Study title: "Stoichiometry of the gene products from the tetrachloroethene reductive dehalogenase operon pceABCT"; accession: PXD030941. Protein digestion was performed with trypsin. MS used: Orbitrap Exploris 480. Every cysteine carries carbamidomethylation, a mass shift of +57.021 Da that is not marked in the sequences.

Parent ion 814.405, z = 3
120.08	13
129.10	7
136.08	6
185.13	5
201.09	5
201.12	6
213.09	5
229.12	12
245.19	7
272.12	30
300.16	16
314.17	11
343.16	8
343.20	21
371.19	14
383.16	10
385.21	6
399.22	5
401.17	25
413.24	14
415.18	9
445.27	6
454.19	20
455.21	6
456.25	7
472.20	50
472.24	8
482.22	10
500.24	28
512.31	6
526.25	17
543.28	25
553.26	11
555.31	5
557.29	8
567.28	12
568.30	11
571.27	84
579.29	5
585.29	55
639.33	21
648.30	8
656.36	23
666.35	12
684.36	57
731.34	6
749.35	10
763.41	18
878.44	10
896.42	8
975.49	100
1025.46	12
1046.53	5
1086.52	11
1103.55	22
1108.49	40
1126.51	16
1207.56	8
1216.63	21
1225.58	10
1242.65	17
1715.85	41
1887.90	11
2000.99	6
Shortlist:
  KM[Oxidation]GDTVTFETVIQPDALEFQR (confident, 99%)
Modified residues: oxidation on M2; Formula: C107H169N27O36S; Calculated monoisotopic mass: 2440.1944 Da; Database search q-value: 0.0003; Stretches of unproven order: K1-V6, A16-L17, E18-R21
Peak identities: y8 (975.49); b10-H2O (1108.49); y9-H2O++ (543.28); y9 (1103.55); y10 (1216.63); y6 (763.41); internal-PDALE (526.25); b10 (1126.51); internal-DAL (300.16); immonium F (120.08); b9 (1025.46); y9-NH3 (1086.52); internal-ALE (314.17); b11 (1225.58); b7 (749.35); y7 (878.44); b11-H2O (1207.56); b6 (648.30); b8 (896.42); b7-H2O (731.34); y4 (579.29)